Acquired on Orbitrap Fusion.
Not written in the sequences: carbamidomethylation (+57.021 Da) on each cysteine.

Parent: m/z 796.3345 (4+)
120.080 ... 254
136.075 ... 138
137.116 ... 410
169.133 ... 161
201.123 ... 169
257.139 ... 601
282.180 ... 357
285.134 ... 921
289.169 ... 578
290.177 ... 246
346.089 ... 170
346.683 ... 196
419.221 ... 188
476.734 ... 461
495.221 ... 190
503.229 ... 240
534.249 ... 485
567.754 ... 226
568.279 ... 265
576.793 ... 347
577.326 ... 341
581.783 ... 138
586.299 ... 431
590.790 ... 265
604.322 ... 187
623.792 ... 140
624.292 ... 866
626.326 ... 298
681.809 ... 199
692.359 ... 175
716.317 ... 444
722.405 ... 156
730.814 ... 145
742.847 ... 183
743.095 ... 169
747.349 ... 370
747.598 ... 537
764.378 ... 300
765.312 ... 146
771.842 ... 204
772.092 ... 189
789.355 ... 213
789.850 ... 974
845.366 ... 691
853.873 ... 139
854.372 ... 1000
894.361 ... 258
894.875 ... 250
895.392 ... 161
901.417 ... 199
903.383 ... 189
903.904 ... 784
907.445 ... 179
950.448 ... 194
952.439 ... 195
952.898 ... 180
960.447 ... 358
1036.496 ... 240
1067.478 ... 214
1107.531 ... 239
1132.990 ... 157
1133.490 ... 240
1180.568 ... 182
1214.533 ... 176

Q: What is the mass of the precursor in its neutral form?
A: A neutral mass of 3181.309 Da follows from (m/z − 1.00728) × 4.

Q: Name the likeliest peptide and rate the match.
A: HFSTLK(+8)DDDLVEFS(ph)DLES(ph)EDDER(+10)PR(+10)
Estimated confidence: 99%
Runners-up: nothing close

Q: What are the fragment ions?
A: 282.18 [y2], 577.33 [y4], 289.17 [y4^2], 692.36 [y5], 346.68 [y5^2], 285.13 [b2], 586.30 [b5], 722.41 [b6], 419.22 [b7^2], 476.73 [b8^2], 1067.48 [b9], 534.25 [b9^2], 1180.57 [b10], 590.79 [b10^2], 503.23 [y8-H3PO4^2], 567.75 [y9-H3PO4^2], 624.29 [y10-H3PO4^2], 681.81 [y11-H3PO4^2], 765.31 [y12-H3PO4^2], 952.90 [y15-H3PO4^2], 581.78 [b10-H2O^2], 257.14 [a2], 771.84 [p-H3PO4^4], 346.09 [int. DDD], 120.08 [immonium F], 772.09 [p-H3PO4^4 iso1]

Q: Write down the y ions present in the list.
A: y2, y4 and y5.

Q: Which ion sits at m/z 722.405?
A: The peak at m/z 722.405 is assigned to b6, which represents the first 6 residues (HFSTLK), charge 1+.

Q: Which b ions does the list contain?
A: b2, b5, b6, b7, b8, b9 and b10.

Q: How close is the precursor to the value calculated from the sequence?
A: Calculated m/z 796.3363 implies an error of -2.2 ppm.